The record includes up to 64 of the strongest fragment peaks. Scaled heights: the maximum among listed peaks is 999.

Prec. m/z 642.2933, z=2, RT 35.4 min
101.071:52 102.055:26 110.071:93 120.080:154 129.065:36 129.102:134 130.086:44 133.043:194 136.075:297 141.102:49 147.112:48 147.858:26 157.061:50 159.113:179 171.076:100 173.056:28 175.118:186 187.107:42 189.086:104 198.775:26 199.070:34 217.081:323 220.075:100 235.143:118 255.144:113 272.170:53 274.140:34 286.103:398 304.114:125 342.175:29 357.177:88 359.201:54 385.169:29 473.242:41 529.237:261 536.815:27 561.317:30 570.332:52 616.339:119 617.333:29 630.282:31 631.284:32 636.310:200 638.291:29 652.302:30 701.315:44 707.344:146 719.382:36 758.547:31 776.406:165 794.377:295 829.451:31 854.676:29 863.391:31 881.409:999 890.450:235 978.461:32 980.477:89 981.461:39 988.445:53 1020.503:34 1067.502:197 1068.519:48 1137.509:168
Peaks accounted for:
175.118	y1
272.170	y2
359.201	y3
473.242	y4
636.310	y5
707.344	y6
794.377	y7
881.409	y8
980.477	y9
1067.502	y10
217.081	b2
304.114	b3
255.144	y2-NH3
342.175	y3-NH3
863.391	y8-H2O
199.070	b2-H2O
286.103	b3-H2O
385.169	b4-H2O
189.086	a2
159.113	internal SV-CO
187.107	internal SV
274.140	internal SVS
136.075	Y immonium
Top hit: TDSVSSAYNSPR (probable, 90%)
Elemental formula: C52H82N16O22; Monoisotopic mass: 1282.5790 Da; Precursor error: -5.4 ppm; Matched intensity: 58%; Backbone bonds with an ion: 10 of 11; Taxon: Mytilus edulis; Order not shown by the fragments: T1-D2

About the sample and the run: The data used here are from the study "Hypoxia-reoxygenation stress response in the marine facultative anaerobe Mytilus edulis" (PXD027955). Organism of origin: Mytilus edulis. Conditions of this sample: material: digestive gland mitochondria; extract: phosphoprotein enrichment; treatment: hypoxia-reoxygenation (10 min anoxia, 15 min reoxygenation). Proteins were digested with trypsin. Instrument | Q Exactive.